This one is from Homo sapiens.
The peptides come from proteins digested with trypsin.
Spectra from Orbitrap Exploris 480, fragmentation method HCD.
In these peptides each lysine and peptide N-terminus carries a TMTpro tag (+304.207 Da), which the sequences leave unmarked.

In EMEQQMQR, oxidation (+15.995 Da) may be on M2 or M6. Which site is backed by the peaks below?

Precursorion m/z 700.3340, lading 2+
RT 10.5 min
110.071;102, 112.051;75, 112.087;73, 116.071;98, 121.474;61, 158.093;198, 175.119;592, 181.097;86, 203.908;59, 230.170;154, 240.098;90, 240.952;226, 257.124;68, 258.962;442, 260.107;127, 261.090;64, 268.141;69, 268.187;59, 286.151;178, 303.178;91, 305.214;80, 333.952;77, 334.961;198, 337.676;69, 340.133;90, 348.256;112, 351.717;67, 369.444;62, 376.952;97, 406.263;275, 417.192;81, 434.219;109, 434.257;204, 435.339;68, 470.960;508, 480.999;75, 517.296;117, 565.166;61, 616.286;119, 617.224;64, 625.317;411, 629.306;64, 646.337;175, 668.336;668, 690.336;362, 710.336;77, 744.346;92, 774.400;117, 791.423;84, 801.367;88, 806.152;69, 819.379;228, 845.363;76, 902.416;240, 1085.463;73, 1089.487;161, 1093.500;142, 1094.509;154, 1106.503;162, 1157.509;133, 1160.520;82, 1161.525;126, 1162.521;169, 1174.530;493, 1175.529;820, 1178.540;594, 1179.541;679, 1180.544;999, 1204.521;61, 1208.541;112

Site = M2; peptide = EM(+15.99)EQQMQR. Modification at M2 explains y3+ at 434.219, y5+ at 690.336 and y6+ at 819.379; modification at M6 does not.

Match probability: 99%
Fragment assignments:
- 175.119: y1+
- 303.178: y2+
- 434.219: y3+
- 690.336: y5+
- 819.379: y6+
- 434.257: b1+
- 710.336: b3+
- 158.093: y1-NH3+
- 286.151: y2-NH3+
- 417.192: y3-NH3+
- 801.367: y6-H2O+
- 902.416: y7-CH4SO+
- 517.296: b2-CH4SO+
- 646.337: b3-CH4SO+
- 774.400: b4-CH4SO+
- 406.263: a1+
- 668.336: parent-CH4SO++
- 112.087: immonium R-NH3
- 305.214: tag ion